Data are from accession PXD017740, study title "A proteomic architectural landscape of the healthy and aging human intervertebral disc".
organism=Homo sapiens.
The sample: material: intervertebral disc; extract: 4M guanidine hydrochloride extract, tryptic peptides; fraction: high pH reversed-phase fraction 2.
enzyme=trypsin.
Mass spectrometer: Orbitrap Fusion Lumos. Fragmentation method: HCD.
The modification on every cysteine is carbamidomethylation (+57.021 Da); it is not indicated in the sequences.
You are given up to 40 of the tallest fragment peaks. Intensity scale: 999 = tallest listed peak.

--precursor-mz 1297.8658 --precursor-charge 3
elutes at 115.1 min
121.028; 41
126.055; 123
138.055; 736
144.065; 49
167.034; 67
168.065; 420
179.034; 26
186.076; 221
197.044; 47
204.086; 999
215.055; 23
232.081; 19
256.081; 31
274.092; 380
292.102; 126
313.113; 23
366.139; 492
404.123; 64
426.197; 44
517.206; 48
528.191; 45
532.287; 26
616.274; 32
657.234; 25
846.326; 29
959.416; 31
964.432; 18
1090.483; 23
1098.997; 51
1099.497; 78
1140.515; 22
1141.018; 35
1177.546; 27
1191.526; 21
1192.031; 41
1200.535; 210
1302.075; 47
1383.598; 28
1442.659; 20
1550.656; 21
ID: DQCIVDDITYNVNDTFHK, glycosylated (about 1695 Da of glycan, composition uncertain), probability 0.90
Precursor neutral mass: 3890.576 Da
Ion assignments: HexNAc fragment oxonium (138.06) | HexNAc fragment oxonium (144.07) | HexNAc-2H2O oxonium (168.07) | HexNAc-H2O oxonium (186.08) | HexNAc oxonium (204.09) | NeuAc-H2O oxonium (274.09) | NeuAc oxonium (292.10) | HexHexNAc oxonium (366.14) | b3 (404.12) | b4 (517.21) | Hex2HexNAc oxonium (528.19) | y4 (532.29) | b5 (616.27) | HexHexNAcNeuAc oxonium (657.23) | b7 (846.33) | b8 (959.42) | Y0++ (1099.00) | Y0++ isotope (1099.50) | Y1++ (1200.54) | Y2++ (1302.08)